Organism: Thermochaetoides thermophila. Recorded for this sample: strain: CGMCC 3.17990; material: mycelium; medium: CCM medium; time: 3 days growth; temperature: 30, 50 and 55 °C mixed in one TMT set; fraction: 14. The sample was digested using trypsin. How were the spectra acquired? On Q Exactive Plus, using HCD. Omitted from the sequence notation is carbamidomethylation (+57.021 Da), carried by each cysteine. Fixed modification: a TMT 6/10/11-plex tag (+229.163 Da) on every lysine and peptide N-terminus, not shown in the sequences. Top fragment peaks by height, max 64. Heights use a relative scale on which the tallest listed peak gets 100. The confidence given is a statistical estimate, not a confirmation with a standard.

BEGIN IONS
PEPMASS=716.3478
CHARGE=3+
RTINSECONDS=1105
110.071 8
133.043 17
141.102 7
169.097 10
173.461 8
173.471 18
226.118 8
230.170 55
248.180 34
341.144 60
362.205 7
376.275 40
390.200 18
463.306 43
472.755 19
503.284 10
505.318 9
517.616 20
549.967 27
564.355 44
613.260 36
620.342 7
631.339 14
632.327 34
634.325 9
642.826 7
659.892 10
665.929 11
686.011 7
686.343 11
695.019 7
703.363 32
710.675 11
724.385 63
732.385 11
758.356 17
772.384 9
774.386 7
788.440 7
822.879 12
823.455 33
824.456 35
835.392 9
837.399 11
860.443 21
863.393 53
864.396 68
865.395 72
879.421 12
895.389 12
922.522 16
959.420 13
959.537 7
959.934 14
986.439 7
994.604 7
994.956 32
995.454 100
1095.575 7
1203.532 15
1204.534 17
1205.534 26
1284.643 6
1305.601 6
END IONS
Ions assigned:
133.04 → imm C(cam)
226.12 → int PAG
230.17 → intact tag
362.21 → a1
376.28 → y1
390.20 → b1
463.31 → y2
503.28 → b2
564.36 → y3
632.33 → b3
642.83 → y10++
703.36 → b4
710.68 → prec-NH3+++
724.39 → y4
758.36 → y12++
822.88 → y13++
823.46 → y5
824.46 → y5 iso1
863.39 → b5
879.42 → y14++
922.52 → y6
1284.64 → y10
Best match: CIEACPAGDVVCTSK + a sodium ion in place of a proton (+21.982 Da) (site open) - 90%
Source protein: Uncharacterized protein (CTHT_0053570, G0SDZ7) | Location: 39-53 | Organism: Chaetomium thermophilum | Observed mass: 2146.022 Da